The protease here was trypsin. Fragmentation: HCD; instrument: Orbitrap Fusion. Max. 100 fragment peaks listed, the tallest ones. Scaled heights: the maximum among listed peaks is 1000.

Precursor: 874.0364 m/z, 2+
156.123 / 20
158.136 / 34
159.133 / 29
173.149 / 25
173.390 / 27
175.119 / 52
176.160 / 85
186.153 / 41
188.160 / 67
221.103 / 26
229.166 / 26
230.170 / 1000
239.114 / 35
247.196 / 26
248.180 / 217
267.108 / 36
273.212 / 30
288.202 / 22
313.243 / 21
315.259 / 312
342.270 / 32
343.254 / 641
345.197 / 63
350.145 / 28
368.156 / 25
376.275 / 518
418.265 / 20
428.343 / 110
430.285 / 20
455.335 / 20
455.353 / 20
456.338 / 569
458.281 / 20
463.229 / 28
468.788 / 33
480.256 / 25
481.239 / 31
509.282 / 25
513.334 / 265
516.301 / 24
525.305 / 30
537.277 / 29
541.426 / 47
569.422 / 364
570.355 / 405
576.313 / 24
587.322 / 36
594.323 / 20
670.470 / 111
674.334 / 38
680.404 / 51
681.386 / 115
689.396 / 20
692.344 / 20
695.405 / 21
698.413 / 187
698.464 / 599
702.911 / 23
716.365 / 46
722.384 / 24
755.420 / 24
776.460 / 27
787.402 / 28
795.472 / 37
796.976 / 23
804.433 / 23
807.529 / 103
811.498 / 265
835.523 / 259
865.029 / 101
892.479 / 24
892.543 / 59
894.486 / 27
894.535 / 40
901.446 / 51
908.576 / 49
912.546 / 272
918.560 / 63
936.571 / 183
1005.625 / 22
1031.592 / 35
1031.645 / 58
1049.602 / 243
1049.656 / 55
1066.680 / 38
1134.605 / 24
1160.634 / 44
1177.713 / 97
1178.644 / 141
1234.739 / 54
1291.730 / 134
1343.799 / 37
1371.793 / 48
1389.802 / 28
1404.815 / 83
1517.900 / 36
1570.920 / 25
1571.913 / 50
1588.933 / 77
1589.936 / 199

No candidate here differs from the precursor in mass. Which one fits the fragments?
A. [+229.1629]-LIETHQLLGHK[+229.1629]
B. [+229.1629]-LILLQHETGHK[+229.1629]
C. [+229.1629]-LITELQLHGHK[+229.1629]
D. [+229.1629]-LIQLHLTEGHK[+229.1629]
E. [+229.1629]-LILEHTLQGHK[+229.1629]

E fits best.

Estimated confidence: 99%
Fragment assignments:
ion	m/z
int. HT-H2O	221.103
cleaved tag	230.170
int. HT	239.114
int. EH	267.108
a1	315.259
b1	343.254
int. EHT-H2O	350.145
int. EHT	368.156
y1	376.275
b5(2+)	418.265
a2	428.343
b2	456.338
b6(2+)	468.788
int. HTLQ	480.256
int. LEHT	481.239
y2	513.334
y7-H2O(2+)	516.301
y7(2+)	525.305
a3	541.426
b3	569.422
y3	570.355
a4	670.470
y4-H2O	680.404
y4-NH3	681.386
y4	698.413
b4	698.464
y10(2+)	702.911
a5	807.529
y5	811.498
b5	835.523
p-H2O(2+)	865.029
y6-H2O	894.535
a6	908.576
y6	912.546
b6-H2O	918.560
b6	936.571
y7-H2O	1031.592
b7-H2O	1031.645
y7	1049.602
b7	1049.656
y8-H2O	1160.634
b8	1177.713
y8	1178.644
b9	1234.739
y9	1291.730
a10	1343.799
b10	1371.793
y10	1404.815